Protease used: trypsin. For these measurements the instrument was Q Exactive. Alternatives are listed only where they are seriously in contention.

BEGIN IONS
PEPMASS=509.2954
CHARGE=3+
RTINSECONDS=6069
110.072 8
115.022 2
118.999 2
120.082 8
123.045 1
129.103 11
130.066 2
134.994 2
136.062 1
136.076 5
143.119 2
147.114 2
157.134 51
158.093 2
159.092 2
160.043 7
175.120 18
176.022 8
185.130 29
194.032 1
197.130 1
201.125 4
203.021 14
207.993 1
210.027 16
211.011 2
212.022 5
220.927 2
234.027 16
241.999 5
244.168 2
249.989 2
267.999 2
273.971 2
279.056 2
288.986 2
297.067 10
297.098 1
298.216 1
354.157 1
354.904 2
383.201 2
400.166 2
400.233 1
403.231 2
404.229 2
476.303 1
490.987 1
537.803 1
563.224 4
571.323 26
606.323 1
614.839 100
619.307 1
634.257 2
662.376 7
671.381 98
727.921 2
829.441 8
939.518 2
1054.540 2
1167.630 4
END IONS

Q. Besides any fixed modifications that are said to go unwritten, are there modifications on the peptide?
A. Modifications to report: none.

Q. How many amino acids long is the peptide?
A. Peptide length = 14 residues.

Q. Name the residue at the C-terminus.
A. R, that is, arginine.

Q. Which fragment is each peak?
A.
* 157.134 = a2
* 158.093 = y1-17
* 175.120 = y1
* 185.130 = b2
* 201.125 = internal LS
* 298.216 = b3
* 400.233 = internal SGVR
* 403.231 = y3
* 571.323 = y10^2
* 606.323 = y11-17^2
* 614.839 = y11^2
* 619.307 = y5
* 662.376 = y12-18^2
* 671.381 = y12^2
* 727.921 = y13^2
* 829.441 = y7

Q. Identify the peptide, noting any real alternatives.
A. ALLSGVRPLSELDR
Confidence in the match: 0.99
Other candidates: none

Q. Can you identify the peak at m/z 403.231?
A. m/z 403.231 = y3; the last 3 residues (LDR), charge 1+.

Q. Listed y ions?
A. y1, y3, y5, y7, y10, y11, y12 and y13.

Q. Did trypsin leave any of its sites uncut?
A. No, none.

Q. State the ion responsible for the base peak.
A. The peak at m/z 614.839 is the ion y11^2, which here means the last 11 residues (SGVRPLSELDR), charge 2+.